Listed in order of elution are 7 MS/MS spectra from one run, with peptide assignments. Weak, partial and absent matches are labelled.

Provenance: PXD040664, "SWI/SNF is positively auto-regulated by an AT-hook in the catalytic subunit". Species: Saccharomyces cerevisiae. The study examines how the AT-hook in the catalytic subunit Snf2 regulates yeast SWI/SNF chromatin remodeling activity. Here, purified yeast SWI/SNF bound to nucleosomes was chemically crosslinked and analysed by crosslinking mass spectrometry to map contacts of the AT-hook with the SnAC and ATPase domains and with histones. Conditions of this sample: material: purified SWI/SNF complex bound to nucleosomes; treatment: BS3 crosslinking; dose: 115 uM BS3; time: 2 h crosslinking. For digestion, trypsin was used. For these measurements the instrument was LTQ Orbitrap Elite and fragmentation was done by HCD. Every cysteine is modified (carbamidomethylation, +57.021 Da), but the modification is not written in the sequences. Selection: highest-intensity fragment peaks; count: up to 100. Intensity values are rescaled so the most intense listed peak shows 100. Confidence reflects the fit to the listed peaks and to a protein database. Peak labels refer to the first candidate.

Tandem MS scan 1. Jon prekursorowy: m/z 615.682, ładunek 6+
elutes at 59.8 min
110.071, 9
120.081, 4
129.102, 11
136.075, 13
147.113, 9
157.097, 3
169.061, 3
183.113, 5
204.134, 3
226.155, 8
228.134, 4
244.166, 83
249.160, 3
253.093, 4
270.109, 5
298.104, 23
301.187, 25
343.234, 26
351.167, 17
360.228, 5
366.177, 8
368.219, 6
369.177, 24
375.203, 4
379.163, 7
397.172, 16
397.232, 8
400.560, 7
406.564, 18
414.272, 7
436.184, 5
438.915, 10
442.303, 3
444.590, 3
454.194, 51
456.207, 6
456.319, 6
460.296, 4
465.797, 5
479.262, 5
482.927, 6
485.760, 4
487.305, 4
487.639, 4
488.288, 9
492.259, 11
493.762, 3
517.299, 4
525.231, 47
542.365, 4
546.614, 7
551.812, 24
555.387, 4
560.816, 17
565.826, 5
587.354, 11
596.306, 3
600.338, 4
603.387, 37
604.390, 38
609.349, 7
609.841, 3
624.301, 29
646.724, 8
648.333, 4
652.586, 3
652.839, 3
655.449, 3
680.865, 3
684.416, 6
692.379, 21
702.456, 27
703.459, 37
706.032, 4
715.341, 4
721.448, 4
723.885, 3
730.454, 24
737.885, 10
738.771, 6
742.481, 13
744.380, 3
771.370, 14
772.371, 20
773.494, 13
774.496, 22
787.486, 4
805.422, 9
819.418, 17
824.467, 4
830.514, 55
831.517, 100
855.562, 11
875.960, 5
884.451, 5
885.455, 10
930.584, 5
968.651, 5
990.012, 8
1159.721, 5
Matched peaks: 110.071: immonium H, 129.102: y1-H2O, 136.075: immonium Y, 147.113: y1, 204.134: y2, 301.187: y3, 366.177: internal IDH, 406.564: b11(3+), 414.272: y4, 438.915: b12(3+), 442.303: internal LSIK, 479.262: internal IIDH, 487.305: y14(3+), 487.639: y14(3+)+i, 492.259: b13(3+), 517.299: b9(2+), 542.365: y5, 546.614: b14(3+), 551.812: b10-H2O(2+), 560.816: b10(2+), 600.338: b11-H2O(2+), 609.349: b11(2+), 646.724: y18(3+), 655.449: y6, 684.416: y19(3+), 706.032: b18(3+), 721.448: y14-H2O(2+), 730.454: y14(2+), 737.885: b13(2+), 738.771: y20(3+), 742.481: y7, 744.380: internal PPCYII, 819.418: b14(2+), 824.467: y22(3+), 855.562: y8, 875.960: b15(2+), 968.651: y9, 990.012: b17(2+)
Likeliest peptide: SRPDRPKPVSPPCYIIDHIPGHSLLLSIKLPGK with an M+1 precursor - 0.99
Bonds covered: 19 of 32
Residues the ladder does not order: S1-V9, I16-D17, P20-L24

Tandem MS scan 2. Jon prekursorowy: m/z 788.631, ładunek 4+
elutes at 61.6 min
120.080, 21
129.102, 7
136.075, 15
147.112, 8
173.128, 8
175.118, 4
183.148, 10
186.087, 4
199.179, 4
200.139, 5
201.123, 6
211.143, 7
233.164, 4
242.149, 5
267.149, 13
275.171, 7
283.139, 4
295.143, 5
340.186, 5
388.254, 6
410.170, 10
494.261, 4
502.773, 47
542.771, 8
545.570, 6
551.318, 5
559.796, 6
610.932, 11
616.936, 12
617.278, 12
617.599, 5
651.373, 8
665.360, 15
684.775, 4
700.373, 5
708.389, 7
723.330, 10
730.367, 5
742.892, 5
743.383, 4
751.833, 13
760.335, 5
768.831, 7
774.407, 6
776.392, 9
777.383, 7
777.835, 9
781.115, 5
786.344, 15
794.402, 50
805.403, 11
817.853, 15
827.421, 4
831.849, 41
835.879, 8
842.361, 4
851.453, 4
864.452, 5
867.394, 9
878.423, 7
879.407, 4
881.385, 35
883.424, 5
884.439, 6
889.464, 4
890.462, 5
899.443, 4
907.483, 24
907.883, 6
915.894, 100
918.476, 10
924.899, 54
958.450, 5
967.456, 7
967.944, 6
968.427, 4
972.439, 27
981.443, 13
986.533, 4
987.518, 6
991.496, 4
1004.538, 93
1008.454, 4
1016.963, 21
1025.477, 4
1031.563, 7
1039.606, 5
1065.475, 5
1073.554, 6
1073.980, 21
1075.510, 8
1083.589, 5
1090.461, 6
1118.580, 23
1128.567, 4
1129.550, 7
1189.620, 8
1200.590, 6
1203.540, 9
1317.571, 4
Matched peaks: 120.080: immonium F, 129.102: y1-H2O, 136.075: immonium Y, 147.112: y1, 173.128: internal SI-CO, 183.148: internal PL-CO, 186.087: internal QG, 201.123: internal SI, 211.143: internal PL, 242.149: internal LQ, 267.149: a2, 275.171: y2, 283.139: internal ANP, 295.143: b2, 340.186: internal PLE, 388.254: y3, 410.170: b3, 494.261: y8-NH3(2+), 502.773: y8(2+), 551.318: y4, 559.796: y9(2+), 616.936: b15(3+), 665.360: y5, 751.833: b12(2+), 776.392: y6-H2O, 777.383: y6-NH3, 794.402: y6, 831.849: b13(2+), 867.394: b22(3+), 881.385: b14(2+), 890.462: y7-NH3, 907.483: y7, 915.894: b15-H2O(2+), 924.899: b15(2+), 972.439: b16-H2O(2+), 981.443: b16(2+), 986.533: y8-H2O, 987.518: y8-NH3, 1004.538: y8, 1008.454: b17-NH3(2+), 1016.963: b17(2+), 1065.475: b18-NH3(2+), 1073.980: b18(2+), 1090.461: b8, 1118.580: y9, 1189.620: y10, 1203.540: b9, 1317.571: b10
Likeliest peptide: FFDVCFHHINQGCVSIANPLENYLQK with an M+1 precursor - 0.99
Bonds covered: 19 of 25
Residues the ladder does not order: V4-H8, Q11-G12

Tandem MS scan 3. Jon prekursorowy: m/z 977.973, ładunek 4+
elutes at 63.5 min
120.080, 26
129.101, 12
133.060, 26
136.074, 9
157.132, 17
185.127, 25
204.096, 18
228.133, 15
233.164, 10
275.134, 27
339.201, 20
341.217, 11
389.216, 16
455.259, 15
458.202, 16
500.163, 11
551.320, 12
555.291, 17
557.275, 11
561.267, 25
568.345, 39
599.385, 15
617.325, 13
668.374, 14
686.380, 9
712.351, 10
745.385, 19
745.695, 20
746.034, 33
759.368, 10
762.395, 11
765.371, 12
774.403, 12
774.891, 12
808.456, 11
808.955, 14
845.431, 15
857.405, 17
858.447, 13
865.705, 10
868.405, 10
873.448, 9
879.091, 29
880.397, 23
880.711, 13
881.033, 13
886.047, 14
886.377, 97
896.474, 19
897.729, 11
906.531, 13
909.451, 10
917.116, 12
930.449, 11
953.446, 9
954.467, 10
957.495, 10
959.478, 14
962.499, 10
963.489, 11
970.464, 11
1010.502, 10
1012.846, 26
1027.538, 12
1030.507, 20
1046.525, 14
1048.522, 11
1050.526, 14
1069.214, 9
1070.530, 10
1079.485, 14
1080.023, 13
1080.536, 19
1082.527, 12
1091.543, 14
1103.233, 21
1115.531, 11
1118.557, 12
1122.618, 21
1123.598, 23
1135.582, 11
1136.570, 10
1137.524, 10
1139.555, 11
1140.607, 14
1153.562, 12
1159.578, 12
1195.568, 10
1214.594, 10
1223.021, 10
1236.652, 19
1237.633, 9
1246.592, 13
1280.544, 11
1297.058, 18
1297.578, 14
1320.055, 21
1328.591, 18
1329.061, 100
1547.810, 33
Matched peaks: 120.080: immonium F, 129.101: y1-H2O, 228.133: b2, 341.217: b3, 455.259: b4, 551.320: b5-NH3, 568.345: b5, 745.385: y7-NH3, 762.395: y7, 845.431: y8-CH4SO, 886.047: y25(3+), 906.531: b8, 909.451: y8, 1010.502: y9, 1079.485: y20(2+), 1122.618: b10-H2O, 1123.598: b10-NH3, 1195.568: y11, 1223.021: y23(2+), 1320.055: y25-NH3(2+), 1328.591: y25(2+)
Likeliest peptide: LNLNLPLQFSLPNGDN(deam)STTTNTDQNNATM(ox)GEETAKK - 0.30; or LNLNLPLQFSLPNGDNSTTTNTDQNNATM(ox)GEETAKK with an M+1 precursor - 0.25; or LNLNLPLQFSLPN(deam)GDNSTTTNTDQNNATM(ox)GEETAKK - 0.15; or LNLNLPLQFSLPNGDNSTTTNTDQN(deam)NATM(ox)GEETAKK - 0.05

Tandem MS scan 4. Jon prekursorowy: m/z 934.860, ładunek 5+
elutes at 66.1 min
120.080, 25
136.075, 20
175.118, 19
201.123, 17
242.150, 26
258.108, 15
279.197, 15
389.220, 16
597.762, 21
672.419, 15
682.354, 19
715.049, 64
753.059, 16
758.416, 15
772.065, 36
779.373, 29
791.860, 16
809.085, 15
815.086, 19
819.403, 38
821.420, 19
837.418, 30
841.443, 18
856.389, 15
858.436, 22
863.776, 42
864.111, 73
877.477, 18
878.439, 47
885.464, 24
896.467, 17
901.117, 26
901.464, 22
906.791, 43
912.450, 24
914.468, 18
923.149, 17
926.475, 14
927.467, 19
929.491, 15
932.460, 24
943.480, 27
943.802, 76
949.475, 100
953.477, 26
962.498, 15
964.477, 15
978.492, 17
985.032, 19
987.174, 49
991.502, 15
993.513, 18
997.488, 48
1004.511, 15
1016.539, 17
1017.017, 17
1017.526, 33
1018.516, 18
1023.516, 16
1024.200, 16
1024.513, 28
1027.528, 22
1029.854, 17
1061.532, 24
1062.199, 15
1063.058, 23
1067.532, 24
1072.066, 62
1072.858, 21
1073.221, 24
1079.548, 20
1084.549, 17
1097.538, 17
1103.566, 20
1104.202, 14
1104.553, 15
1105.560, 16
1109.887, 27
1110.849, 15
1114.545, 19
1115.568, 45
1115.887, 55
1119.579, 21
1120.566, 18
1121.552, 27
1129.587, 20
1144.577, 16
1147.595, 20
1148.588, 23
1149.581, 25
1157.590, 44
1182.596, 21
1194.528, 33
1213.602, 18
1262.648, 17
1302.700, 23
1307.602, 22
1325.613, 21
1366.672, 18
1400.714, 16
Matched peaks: 120.080: immonium F, 136.075: immonium Y, 175.118: y1, 258.108: b2, 279.197: y4(2+), 597.762: b10-H2O(2+), 672.419: y5, 715.049: y18(3+), 753.059: y19(3+), 772.065: y20(3+), 791.860: b13(2+), 819.403: b7-H2O, 837.418: b7, 863.776: y22(3+), 864.111: y22(3+)+i, 885.464: y15(2+), 906.791: y23(3+), 949.475: y24(3+), 987.174: y25(3+), 1029.854: y26(3+), 1063.058: y18-H2O(2+), 1072.066: y18(2+), 1072.858: y27(3+), 1115.568: y28(3+), 1120.566: y19-NH3(2+), 1148.588: y20-H2O(2+), 1157.590: y20(2+), 1194.528: b10-H2O, 1307.602: b11-H2O, 1325.613: b11
Likeliest peptide: EQHIDTICQSIQEQIQEFQGNPYIELNQDRLGGDDLRIR with an M+1 precursor - 0.65; or EQHIDTICQSIQEQ(deam)IQEFQGNPYIELNQDRLGGDDLRIR - 0.10; or EQHIDTICQSIQEQIQ(deam)EFQGNPYIELNQDRLGGDDLRIR - 0.05
Deamidation and a 13C precursor both add about 1 Da.

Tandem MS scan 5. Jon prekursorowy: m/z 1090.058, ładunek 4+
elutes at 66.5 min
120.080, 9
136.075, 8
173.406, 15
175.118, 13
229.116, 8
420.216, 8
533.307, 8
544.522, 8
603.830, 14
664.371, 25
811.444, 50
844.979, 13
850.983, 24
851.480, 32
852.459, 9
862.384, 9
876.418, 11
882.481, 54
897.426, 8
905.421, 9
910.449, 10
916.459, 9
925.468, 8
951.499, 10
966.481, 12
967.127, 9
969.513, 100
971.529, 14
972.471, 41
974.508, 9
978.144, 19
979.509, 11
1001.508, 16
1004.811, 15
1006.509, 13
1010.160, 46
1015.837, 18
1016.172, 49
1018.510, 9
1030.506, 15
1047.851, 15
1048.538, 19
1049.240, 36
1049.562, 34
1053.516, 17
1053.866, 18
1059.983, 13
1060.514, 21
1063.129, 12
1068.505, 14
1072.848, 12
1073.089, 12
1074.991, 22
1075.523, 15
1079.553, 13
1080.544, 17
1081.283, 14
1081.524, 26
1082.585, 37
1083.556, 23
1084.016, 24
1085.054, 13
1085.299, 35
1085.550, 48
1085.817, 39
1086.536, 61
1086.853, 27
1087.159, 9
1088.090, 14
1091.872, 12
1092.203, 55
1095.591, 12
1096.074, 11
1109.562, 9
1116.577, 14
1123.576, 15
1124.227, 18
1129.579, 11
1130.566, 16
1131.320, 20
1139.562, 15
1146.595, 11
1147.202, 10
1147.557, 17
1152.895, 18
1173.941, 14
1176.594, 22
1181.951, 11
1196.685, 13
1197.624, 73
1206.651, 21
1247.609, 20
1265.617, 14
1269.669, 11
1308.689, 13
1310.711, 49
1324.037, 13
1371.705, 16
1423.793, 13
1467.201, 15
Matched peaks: 120.080: immonium F, 136.075: immonium Y, 175.118: y1, 664.371: y5, 811.444: y6, 882.481: y7, 951.499: y8-H2O, 969.513: y8, 974.508: y17-NH3(2+), 978.144: b26(3+), 1015.837: b27(3+), 1016.172: b27(3+)+i, 1053.516: b28(3+), 1074.991: b19-NH3(2+), 1082.585: y9, 1085.054: p-H2O(4+), 1085.299: p-NH3(4+), 1085.550: p-NH3(4+)+i, 1091.872: b29(3+), 1092.203: b29(3+)+i, 1095.591: y19(2+), 1129.579: b30(3+), 1147.557: b20(2+), 1197.624: y10, 1310.711: y11, 1423.793: y12
Likeliest peptide: QDGSYTYHSTNKDNKAELIKPIQNGEIIDISAFTQFLR with an M+2 precursor - 0.45; or QDGSYTYHSTNKDNKAELIKPIQN(deam)GEIIDISAFTQFLR with an M+1 precursor - 0.25; or QDGSYTYHSTN(deam)KDNKAELIKPIQNGEIIDISAFTQFLR with an M+1 precursor - 0.10; or QDGSYTYHSTNKDN(deam)KAELIKPIQNGEIIDISAFTQFLR with an M+1 precursor - 0.05
Deamidation and a 13C precursor both add about 1 Da.

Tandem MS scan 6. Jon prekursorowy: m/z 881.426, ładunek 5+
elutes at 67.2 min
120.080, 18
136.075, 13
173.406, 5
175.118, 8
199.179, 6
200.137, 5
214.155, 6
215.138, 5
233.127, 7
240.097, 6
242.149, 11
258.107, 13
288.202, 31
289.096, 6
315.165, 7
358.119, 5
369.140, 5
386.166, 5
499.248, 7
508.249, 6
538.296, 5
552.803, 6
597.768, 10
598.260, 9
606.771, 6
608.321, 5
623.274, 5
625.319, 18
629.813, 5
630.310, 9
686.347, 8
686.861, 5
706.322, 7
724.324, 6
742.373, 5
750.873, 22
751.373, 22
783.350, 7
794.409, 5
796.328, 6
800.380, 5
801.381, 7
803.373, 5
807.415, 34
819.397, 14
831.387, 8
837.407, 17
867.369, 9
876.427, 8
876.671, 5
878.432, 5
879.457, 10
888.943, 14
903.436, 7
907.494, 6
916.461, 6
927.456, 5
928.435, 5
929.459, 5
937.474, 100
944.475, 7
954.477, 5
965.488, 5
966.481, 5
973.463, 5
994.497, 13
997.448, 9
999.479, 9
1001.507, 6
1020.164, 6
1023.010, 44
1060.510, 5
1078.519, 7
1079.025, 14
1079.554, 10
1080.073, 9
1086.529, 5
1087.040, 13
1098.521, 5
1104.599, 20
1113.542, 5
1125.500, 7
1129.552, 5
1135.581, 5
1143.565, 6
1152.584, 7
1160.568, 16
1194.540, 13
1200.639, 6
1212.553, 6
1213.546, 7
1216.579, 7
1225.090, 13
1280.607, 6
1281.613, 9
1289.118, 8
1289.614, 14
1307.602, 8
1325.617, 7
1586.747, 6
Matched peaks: 120.080: immonium F, 136.075: immonium Y, 175.118: y1, 214.155: internal IQ-CO, 215.138: internal TI, 240.097: b2-H2O, 242.149: internal IQ, 258.107: b2, 288.202: y2, 289.096: internal CQ, 386.166: internal QEQ, 499.248: internal IQEQ, 508.249: b4, 597.768: b10-H2O(2+), 598.260: b10-NH3(2+), 606.771: b10(2+), 623.274: b5, 625.319: y16(3+), 629.813: y11(2+), 630.310: y11(2+)+i, 686.347: y12(2+), 706.322: b6-H2O, 724.324: b6, 742.373: y13-NH3(2+), 750.873: y13(2+), 751.373: y13(2+)+i, 783.350: b13-NH3(2+), 807.415: y14(2+), 819.397: b7-H2O, 837.407: b7, 888.943: y15(2+), 903.436: b15-H2O(2+), 937.474: y16(2+), 994.497: y17(2+), 997.448: b8, 999.479: y9-NH3, 1023.010: y18(2+), 1078.519: y19-NH3(2+), 1079.025: y19-NH3(2+)+i, 1087.040: y19(2+), 1125.500: b9, 1160.568: y20(2+), 1194.540: b10-H2O, 1212.553: b10, 1213.546: b10+i, 1216.579: y21-NH3(2+), 1225.090: y21(2+), 1280.607: y22-NH3(2+), 1289.118: y22(2+), 1289.614: y22(2+)+i, 1307.602: b11-H2O, 1325.617: b11
Likeliest peptide: EQHIDTICQSIQEQIQEFQGNPYIELNQDRLGGDDLR with an M+3 precursor - 0.90; or EQHIDTICQSIQEQIQ(deam)EFQGNPYIELNQDRLGGDDLR with an M+2 precursor - 0.05
Deamidation and a 13C precursor both add about 1 Da.
Bonds covered: 23 of 36
Residues the ladder does not order: E1-Q2, H3-I4, Q12-I15, N27-D35

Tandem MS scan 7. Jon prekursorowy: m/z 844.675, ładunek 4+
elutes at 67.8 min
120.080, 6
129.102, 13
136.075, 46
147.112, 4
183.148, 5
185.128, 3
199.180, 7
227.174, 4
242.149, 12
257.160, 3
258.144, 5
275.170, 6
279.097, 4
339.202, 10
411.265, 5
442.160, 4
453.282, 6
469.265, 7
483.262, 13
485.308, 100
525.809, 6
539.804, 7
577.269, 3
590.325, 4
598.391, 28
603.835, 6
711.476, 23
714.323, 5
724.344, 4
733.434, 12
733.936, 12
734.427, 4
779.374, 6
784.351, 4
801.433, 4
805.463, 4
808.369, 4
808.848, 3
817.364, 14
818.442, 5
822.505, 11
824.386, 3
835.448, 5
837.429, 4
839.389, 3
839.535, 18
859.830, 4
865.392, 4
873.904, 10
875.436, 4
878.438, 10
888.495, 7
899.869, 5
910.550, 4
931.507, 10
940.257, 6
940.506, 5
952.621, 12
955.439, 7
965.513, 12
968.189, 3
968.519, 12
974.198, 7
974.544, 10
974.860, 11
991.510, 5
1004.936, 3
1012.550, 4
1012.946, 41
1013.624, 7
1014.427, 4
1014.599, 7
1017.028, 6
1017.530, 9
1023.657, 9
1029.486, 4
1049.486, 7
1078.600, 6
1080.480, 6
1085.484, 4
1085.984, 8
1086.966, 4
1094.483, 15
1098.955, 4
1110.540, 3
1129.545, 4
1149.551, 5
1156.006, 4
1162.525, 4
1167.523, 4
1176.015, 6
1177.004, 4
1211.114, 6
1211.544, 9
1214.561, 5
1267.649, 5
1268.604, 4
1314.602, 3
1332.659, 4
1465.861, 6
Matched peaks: 129.102: y1-H2O, 136.075: immonium Y, 147.112: y1, 185.128: internal AL, 199.180: a2, 227.174: b2, 242.149: internal LQ, 257.160: y2-H2O, 258.144: y2-NH3, 275.170: y2, 279.097: internal YD, 339.202: internal PLQ, 442.160: internal YDY, 485.308: y4, 598.391: y5, 711.476: y6, 808.369: b14-H2O(2+), 808.848: b14-NH3(2+), 817.364: b14(2+), 822.505: y7-NH3, 839.535: y7, 865.392: b15-NH3(2+), 873.904: b15(2+), 952.621: y8, 955.439: b16(2+), 1012.946: b17(2+), 1023.657: y9, 1085.484: b18-H2O(2+), 1085.984: b18-NH3(2+), 1094.483: b18(2+), 1176.015: b19(2+), 1211.544: b20(2+)
Likeliest peptide: LLNDECTESTRENALYDYYALQLLPLQK with an M+2 precursor - 0.99
Bonds covered: 14 of 27
Residues the ladder does not order: N3-A14, P25-L26